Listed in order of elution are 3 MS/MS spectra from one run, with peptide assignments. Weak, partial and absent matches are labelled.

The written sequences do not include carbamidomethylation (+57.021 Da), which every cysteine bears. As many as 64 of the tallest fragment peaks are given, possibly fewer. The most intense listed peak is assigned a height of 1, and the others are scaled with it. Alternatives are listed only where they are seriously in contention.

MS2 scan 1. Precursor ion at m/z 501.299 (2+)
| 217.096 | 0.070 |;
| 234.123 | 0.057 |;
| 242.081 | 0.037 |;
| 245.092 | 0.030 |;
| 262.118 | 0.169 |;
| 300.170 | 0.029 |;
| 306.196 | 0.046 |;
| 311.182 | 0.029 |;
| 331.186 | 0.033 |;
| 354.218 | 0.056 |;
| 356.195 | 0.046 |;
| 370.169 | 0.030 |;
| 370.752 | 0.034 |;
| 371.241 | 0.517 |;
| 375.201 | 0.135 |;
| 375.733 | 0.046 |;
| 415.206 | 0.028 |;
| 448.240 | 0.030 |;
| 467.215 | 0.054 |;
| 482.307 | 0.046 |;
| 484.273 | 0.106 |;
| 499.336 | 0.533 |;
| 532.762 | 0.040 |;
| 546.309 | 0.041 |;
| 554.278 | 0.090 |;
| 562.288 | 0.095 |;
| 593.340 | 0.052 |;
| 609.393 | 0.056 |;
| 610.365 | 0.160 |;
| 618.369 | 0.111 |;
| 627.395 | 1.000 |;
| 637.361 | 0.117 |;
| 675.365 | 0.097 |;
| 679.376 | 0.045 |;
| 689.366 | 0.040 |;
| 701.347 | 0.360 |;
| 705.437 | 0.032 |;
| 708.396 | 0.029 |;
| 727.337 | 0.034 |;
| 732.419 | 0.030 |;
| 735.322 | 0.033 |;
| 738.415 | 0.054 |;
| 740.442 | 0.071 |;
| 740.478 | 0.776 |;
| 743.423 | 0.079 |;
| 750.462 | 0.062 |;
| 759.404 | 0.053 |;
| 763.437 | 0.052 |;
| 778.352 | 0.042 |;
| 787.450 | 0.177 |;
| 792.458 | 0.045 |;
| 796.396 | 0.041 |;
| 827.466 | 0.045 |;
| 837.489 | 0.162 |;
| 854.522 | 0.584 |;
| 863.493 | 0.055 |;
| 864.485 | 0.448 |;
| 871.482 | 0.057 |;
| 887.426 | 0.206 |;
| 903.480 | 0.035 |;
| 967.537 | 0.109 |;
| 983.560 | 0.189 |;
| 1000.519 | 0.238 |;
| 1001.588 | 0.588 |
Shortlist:
  FNLQKPVR (confidence 98%)
Mods: none
Theoretical neutral mass: 1000.5818 Da
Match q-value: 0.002
Labelled peaks:
| 217.096 | 0.070 | (?);
| 234.123 | 0.057 | (a2);
| 242.081 | 0.037 | (?);
| 245.092 | 0.030 | (b2-17);
| 262.118 | 0.169 | (b2);
| 300.170 | 0.029 | (?);
| 306.196 | 0.046 | (?);
| 311.182 | 0.029 | (?);
| 331.186 | 0.033 | (?);
| 354.218 | 0.056 | (y3-17);
| 356.195 | 0.046 | (b6-17^2);
| 370.169 | 0.030 | (?);
| 370.752 | 0.034 | (?);
| 371.241 | 0.517 | (y3);
| 375.201 | 0.135 | (b3);
| 375.733 | 0.046 | (?);
| 415.206 | 0.028 | (?);
| 448.240 | 0.030 | (?);
| 467.215 | 0.054 | (?);
| 482.307 | 0.046 | (y4-17);
| 484.273 | 0.106 | (?);
| 499.336 | 0.533 | (y4);
| 532.762 | 0.040 | (?);
| 546.309 | 0.041 | (?);
| 554.278 | 0.090 | (?);
| 562.288 | 0.095 | (?);
| 593.340 | 0.052 | (?);
| 609.393 | 0.056 | (?);
| 610.365 | 0.160 | (y5-17);
| 618.369 | 0.111 | (?);
| 627.395 | 1.000 | (y5);
| 637.361 | 0.117 | (?);
| 675.365 | 0.097 | (?);
| 679.376 | 0.045 | (?);
| 689.366 | 0.040 | (?);
| 701.347 | 0.360 | (?);
| 705.437 | 0.032 | (?);
| 708.396 | 0.029 | (?);
| 727.337 | 0.034 | (?);
| 732.419 | 0.030 | (?);
| 735.322 | 0.033 | (?);
| 738.415 | 0.054 | (?);
| 740.442 | 0.071 | (?);
| 740.478 | 0.776 | (y6);
| 743.423 | 0.079 | (?);
| 750.462 | 0.062 | (?);
| 759.404 | 0.053 | (?);
| 763.437 | 0.052 | (?);
| 778.352 | 0.042 | (?);
| 787.450 | 0.177 | (?);
| 792.458 | 0.045 | (?);
| 796.396 | 0.041 | (?);
| 827.466 | 0.045 | (b7);
| 837.489 | 0.162 | (y7-17);
| 854.522 | 0.584 | (y7);
| 863.493 | 0.055 | (?);
| 864.485 | 0.448 | (?);
| 871.482 | 0.057 | (?);
| 887.426 | 0.206 | (?);
| 903.480 | 0.035 | (?);
| 967.537 | 0.109 | (?);
| 983.560 | 0.189 | (?);
| 1000.519 | 0.238 | (?);
| 1001.588 | 0.588 | (p)

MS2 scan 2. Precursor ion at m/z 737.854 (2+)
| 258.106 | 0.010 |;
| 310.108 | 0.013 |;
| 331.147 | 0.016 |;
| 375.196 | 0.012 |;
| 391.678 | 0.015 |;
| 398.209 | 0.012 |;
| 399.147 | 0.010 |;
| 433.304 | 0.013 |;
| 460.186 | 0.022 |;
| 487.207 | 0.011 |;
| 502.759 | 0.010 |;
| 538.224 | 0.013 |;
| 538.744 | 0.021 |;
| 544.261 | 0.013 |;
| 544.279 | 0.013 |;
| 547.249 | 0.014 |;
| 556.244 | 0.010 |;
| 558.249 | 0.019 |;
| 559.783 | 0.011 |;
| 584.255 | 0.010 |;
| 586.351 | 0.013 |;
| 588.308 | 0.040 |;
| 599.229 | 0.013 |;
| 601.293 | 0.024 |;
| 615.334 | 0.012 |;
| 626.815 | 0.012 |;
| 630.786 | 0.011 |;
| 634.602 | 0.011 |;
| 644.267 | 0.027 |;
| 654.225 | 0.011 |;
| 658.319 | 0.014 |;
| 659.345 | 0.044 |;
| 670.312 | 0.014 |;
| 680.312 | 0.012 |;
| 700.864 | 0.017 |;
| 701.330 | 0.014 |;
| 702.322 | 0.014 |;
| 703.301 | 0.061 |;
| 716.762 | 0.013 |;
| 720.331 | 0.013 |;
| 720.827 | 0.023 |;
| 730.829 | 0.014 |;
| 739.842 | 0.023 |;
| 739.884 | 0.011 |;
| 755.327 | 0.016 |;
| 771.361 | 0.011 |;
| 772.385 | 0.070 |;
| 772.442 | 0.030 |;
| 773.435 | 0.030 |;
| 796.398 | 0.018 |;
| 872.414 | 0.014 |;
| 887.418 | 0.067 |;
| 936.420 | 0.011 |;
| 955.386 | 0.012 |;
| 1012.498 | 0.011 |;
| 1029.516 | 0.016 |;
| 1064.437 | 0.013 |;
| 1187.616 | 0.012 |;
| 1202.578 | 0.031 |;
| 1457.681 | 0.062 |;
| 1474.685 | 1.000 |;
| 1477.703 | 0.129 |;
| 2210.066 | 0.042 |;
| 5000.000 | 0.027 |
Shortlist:
  ASEASQELANVNNK (confidence 75%)
Labelled peaks:
| 258.106 | 0.010 | (?);
| 310.108 | 0.013 | (?);
| 331.147 | 0.016 | (?);
| 375.196 | 0.012 | (y3);
| 391.678 | 0.015 | (?);
| 398.209 | 0.012 | (?);
| 399.147 | 0.010 | (?);
| 433.304 | 0.013 | (?);
| 460.186 | 0.022 | (?);
| 487.207 | 0.011 | (?);
| 502.759 | 0.010 | (?);
| 538.224 | 0.013 | (?);
| 538.744 | 0.021 | (?);
| 544.261 | 0.013 | (?);
| 544.279 | 0.013 | (?);
| 547.249 | 0.014 | (?);
| 556.244 | 0.010 | (b6-18);
| 558.249 | 0.019 | (?);
| 559.783 | 0.011 | (?);
| 584.255 | 0.010 | (?);
| 586.351 | 0.013 | (?);
| 588.308 | 0.040 | (y5);
| 599.229 | 0.013 | (?);
| 601.293 | 0.024 | (?);
| 615.334 | 0.012 | (?);
| 626.815 | 0.012 | (?);
| 630.786 | 0.011 | (?);
| 634.602 | 0.011 | (?);
| 644.267 | 0.027 | (?);
| 654.225 | 0.011 | (?);
| 658.319 | 0.014 | (?);
| 659.345 | 0.044 | (y6);
| 670.312 | 0.014 | (?);
| 680.312 | 0.012 | (?);
| 700.864 | 0.017 | (?);
| 701.330 | 0.014 | (?);
| 702.322 | 0.014 | (?);
| 703.301 | 0.061 | (b7);
| 716.762 | 0.013 | (?);
| 720.331 | 0.013 | (?);
| 720.827 | 0.023 | (?);
| 730.829 | 0.014 | (?);
| 739.842 | 0.023 | (?);
| 739.884 | 0.011 | (?);
| 755.327 | 0.016 | (?);
| 771.361 | 0.011 | (?);
| 772.385 | 0.070 | (?);
| 772.442 | 0.030 | (y7);
| 773.435 | 0.030 | (?);
| 796.398 | 0.018 | (?);
| 872.414 | 0.014 | (?);
| 887.418 | 0.067 | (b9);
| 936.420 | 0.011 | (?);
| 955.386 | 0.012 | (?);
| 1012.498 | 0.011 | (y9-17);
| 1029.516 | 0.016 | (y9);
| 1064.437 | 0.013 | (?);
| 1187.616 | 0.012 | (y11);
| 1202.578 | 0.031 | (?);
| 1457.681 | 0.062 | (?);
| 1474.685 | 1.000 | (?);
| 1477.703 | 0.129 | (?);
| 2210.066 | 0.042 | (?);
| 5000.000 | 0.027 | (?)

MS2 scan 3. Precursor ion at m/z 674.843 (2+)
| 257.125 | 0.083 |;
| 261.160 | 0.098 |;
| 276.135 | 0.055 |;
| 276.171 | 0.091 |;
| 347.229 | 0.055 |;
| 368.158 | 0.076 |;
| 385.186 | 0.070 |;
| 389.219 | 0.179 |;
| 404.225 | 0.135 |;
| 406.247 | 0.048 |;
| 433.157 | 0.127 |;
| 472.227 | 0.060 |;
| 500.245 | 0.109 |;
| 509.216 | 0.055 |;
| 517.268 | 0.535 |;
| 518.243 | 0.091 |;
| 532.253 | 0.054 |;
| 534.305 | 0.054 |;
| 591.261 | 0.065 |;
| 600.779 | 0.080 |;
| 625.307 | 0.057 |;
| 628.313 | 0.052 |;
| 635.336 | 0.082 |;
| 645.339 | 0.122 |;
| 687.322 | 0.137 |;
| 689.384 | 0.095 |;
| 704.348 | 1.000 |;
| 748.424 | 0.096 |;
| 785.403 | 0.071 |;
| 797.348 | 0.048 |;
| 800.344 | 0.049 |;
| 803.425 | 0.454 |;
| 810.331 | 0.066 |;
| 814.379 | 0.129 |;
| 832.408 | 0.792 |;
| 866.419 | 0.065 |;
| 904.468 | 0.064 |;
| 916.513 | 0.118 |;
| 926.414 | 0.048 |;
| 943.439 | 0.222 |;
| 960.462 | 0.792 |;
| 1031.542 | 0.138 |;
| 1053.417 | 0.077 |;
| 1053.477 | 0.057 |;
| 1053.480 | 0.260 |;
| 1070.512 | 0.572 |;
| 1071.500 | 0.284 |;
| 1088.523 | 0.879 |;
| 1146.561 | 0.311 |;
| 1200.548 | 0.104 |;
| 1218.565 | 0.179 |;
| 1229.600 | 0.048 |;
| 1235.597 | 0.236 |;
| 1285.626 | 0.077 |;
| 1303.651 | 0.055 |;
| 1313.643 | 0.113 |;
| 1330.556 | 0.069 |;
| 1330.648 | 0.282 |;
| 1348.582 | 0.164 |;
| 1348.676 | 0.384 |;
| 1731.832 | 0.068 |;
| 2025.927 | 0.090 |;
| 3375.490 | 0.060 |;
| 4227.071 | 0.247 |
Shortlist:
  LFQQQNTDLNK (confidence 90%)
Mods: none
Theoretical neutral mass: 1347.6783 Da
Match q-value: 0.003
Labelled peaks:
| 257.125 | 0.083 | (?);
| 261.160 | 0.098 | (b2);
| 276.135 | 0.055 | (?);
| 276.171 | 0.091 | (?);
| 347.229 | 0.055 | (?);
| 368.158 | 0.076 | (?);
| 385.186 | 0.070 | (?);
| 389.219 | 0.179 | (b3);
| 404.225 | 0.135 | (?);
| 406.247 | 0.048 | (?);
| 433.157 | 0.127 | (?);
| 472.227 | 0.060 | (y8-17^2);
| 500.245 | 0.109 | (b4-17);
| 509.216 | 0.055 | (?);
| 517.268 | 0.535 | (b4);
| 518.243 | 0.091 | (?);
| 532.253 | 0.054 | (?);
| 534.305 | 0.054 | (?);
| 591.261 | 0.065 | (?);
| 600.779 | 0.080 | (?);
| 625.307 | 0.057 | (?);
| 628.313 | 0.052 | (b5-17);
| 635.336 | 0.082 | (?);
| 645.339 | 0.122 | (b5);
| 687.322 | 0.137 | (y6-17);
| 689.384 | 0.095 | (?);
| 704.348 | 1.000 | (y6);
| 748.424 | 0.096 | (?);
| 785.403 | 0.071 | (?);
| 797.348 | 0.048 | (?);
| 800.344 | 0.049 | (?);
| 803.425 | 0.454 | (?);
| 810.331 | 0.066 | (?);
| 814.379 | 0.129 | (?);
| 832.408 | 0.792 | (y7);
| 866.419 | 0.065 | (?);
| 904.468 | 0.064 | (?);
| 916.513 | 0.118 | (?);
| 926.414 | 0.048 | (?);
| 943.439 | 0.222 | (y8-17);
| 960.462 | 0.792 | (y8);
| 1031.542 | 0.138 | (?);
| 1053.417 | 0.077 | (?);
| 1053.477 | 0.057 | (?);
| 1053.480 | 0.260 | (?);
| 1070.512 | 0.572 | (b9-18);
| 1071.500 | 0.284 | (b9-17);
| 1088.523 | 0.879 | (b9);
| 1146.561 | 0.311 | (?);
| 1200.548 | 0.104 | (?);
| 1218.565 | 0.179 | (y10-17);
| 1229.600 | 0.048 | (?);
| 1235.597 | 0.236 | (y10);
| 1285.626 | 0.077 | (?);
| 1303.651 | 0.055 | (?);
| 1313.643 | 0.113 | (?);
| 1330.556 | 0.069 | (?);
| 1330.648 | 0.282 | (?);
| 1348.582 | 0.164 | (?);
| 1348.676 | 0.384 | (p);
| 1731.832 | 0.068 | (?);
| 2025.927 | 0.090 | (?);
| 3375.490 | 0.060 | (?);
| 4227.071 | 0.247 | (?)

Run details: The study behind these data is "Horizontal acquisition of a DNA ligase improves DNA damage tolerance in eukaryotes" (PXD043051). Sample organism: Adineta vaga. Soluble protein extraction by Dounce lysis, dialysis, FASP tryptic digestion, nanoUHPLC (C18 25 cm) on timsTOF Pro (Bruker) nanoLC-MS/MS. Experimental condition: material: whole animal soluble protein extract. Proteins were proteolysed with trypsin. Spectra from timsTOF Pro.